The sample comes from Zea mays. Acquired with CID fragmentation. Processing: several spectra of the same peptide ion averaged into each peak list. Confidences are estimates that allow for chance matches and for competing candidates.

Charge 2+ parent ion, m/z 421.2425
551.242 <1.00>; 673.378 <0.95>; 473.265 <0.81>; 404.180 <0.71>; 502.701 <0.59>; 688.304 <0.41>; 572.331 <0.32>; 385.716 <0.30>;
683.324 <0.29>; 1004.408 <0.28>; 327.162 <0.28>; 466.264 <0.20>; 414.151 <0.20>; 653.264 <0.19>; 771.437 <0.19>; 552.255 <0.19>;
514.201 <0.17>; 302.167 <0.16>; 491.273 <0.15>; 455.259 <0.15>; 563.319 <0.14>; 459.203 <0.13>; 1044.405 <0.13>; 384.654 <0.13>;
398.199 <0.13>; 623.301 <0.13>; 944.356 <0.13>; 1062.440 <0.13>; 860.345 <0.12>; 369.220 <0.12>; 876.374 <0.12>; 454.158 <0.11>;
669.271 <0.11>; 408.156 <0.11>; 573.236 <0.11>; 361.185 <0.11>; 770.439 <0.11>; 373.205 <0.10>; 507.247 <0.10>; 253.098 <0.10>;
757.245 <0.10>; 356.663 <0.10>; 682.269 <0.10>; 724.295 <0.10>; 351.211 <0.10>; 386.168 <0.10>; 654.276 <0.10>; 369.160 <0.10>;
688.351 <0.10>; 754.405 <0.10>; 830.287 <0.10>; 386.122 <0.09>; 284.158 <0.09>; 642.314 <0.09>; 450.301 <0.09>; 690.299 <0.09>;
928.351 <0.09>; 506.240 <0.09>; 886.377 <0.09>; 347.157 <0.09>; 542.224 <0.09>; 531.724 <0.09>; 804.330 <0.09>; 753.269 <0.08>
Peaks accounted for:
internal VPS 284.158
internal PSAA 327.162
b4-H2O 351.211
b4 369.220
y8++ 385.716
y5-H2O 455.259
b5 466.264
y5 473.265
y6 572.331
y7 673.378
y8 770.439
Sequence: APTVPSAAK, 0.99
Molecular formula: C37H64N10O12 | Monoisotopic mass: 840.4705 Da | Order not shown by the fragments: S6-K9